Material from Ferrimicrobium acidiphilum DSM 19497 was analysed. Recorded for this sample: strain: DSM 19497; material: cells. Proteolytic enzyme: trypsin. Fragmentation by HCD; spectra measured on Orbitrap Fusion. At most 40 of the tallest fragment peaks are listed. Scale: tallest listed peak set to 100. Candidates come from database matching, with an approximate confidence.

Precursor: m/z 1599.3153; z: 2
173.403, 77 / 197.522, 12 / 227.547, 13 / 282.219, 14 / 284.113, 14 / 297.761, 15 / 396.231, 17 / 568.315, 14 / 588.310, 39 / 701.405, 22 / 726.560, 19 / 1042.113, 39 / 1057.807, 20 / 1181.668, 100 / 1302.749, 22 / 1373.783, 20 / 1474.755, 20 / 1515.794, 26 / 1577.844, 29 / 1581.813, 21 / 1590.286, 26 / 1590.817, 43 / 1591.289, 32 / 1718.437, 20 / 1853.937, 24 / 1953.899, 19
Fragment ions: 588.310 -> y6; 701.405 -> y7 +I; 1181.668 -> y13; 1474.755 -> b15; 1590.286 -> p-H2O++; 1590.817 -> p-NH3++
Hits:
1. APSGTEFLGLSALTEFSGGGHPAAAAVIGPTTGR, probability 0.60
Neutral mass: 3196.616 Da